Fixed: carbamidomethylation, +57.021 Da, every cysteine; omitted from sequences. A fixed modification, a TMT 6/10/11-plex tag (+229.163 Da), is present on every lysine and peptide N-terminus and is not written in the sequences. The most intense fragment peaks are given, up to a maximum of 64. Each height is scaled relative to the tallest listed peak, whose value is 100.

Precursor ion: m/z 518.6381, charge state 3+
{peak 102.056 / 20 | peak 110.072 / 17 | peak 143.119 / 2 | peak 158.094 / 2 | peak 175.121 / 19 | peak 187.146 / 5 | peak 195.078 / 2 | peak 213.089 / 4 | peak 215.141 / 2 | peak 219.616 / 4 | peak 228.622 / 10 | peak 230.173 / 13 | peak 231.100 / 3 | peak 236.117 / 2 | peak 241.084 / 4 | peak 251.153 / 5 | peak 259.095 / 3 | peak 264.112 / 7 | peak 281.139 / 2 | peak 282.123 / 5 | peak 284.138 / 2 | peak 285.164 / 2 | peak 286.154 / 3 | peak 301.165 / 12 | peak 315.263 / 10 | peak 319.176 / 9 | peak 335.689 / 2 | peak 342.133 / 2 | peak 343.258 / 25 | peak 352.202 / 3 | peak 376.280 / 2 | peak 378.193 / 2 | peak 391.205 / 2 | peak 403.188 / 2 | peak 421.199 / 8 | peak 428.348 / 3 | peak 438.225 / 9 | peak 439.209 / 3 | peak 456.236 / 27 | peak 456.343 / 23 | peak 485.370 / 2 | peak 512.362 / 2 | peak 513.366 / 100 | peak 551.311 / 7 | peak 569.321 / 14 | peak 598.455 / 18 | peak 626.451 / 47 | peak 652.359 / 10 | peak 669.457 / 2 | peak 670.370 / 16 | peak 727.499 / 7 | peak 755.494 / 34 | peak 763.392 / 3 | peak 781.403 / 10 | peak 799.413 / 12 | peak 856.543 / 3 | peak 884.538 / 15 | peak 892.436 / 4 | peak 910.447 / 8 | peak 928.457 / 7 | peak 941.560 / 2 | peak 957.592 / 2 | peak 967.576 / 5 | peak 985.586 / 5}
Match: LLGLEETLH[+15.9949]QR
Est. probability: 70%
Fragment ions:
- imm. E, 102.056
- imm. H, 110.072
- y1-NH3, 158.094
- y1, 175.121
- internal TL-CO, 187.146
- internal ET-H2O, 213.089
- internal TL, 215.141
- y3++, 228.622
- cleaved tag, 230.173
- internal ET, 231.100
- internal EE-H2O, 241.084
- internal EE, 259.095
- internal H[+15.9949]Q, 282.123
- y4++, 285.164
- y2-NH3, 286.154
- a1, 315.263
- y5++, 335.689
- b1, 343.258
- y6-H2O++, 391.205
- a2, 428.348
- y3-H2O, 438.225
- y3-NH3, 439.209
- y3, 456.236
- b2, 456.343
- a3, 485.370
- b3, 513.366
- y4-H2O, 551.311
- y4, 569.321
- a4, 598.455
- b4, 626.451
- y5-H2O, 652.359
- y5, 670.370
- a5, 727.499
- b5, 755.494
- y6-H2O, 781.403
- y6, 799.413
- a6, 856.543
- b6, 884.538
- y7-H2O, 910.447
- y7, 928.457
- a7, 957.592
- b7-H2O, 967.576
- b7, 985.586

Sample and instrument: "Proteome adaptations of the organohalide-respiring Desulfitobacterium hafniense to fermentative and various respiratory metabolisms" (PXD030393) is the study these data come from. This one is from Desulfitobacterium hafniense DCB-2. Desulfitobacterium hafniense strain DCB-2 was grown in six conditions (pyruvate fermentation and five respiratory combinations of electron donors: pyruvate, lactate, H2; and acceptors: fumarate, the organohalide 3-chloro-4-hydroxyphenylacetate) to identify proteins linked to each energy metabolism. Triplicate cultures (18 samples) were split over two TMT10plex sets with a pooled bridge channel, each set fractionated into 12 OFF-Gel fractions. Sample details: strain: DCB-2; material: cells; extract: OFF-Gel peptide fraction; fraction: 05. Cleavage enzyme: trypsin. Instrument: Orbitrap Fusion Lumos, HCD.